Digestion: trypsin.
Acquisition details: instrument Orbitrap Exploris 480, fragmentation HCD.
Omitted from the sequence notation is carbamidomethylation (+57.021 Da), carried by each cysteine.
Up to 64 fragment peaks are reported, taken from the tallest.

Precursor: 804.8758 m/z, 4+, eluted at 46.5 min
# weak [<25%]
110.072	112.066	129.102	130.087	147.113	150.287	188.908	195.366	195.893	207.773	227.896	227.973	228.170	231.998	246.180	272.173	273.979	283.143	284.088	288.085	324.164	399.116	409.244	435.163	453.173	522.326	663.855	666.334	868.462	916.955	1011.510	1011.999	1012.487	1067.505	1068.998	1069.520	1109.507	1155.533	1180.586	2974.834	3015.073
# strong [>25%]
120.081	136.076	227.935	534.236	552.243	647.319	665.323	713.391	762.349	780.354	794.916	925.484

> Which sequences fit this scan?
1. EGEHVIDQGDDGDNFYVIDRGTFDIYVK (99%)

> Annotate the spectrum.
794.916 [y13^2] | 552.243 [b5] | 713.391 [y12^2] | 665.323 [b6] | 762.349 [b7-H2O] | 780.354 [b7] | 925.484 [y15^2] | 136.076 [imm. Y] | 647.319 [b6-H2O] | 120.081 [imm. F] | 534.236 [b5-H2O] | 868.462 [y14^2] | 147.113 [y1] | 1011.510 [y17^2] | 1068.998 [y18^2] | 435.163 [b4-H2O] | 453.173 [b4] | 409.244 [y3] | 129.102 [y1-H2O] | 663.855 [y11^2] | 110.072 [imm. H] | 522.326 [y4] | 324.164 [b6-H2O^2] | 288.085 [internal GDD] | 130.087 [y1-NH3] | 916.955 [y15-NH3^2] | 246.180 [y2] | 228.170 [y2-H2O]

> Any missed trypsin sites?
Missed cleavage count: 1; located after R20.

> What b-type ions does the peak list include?
b4, b5, b6 and b7.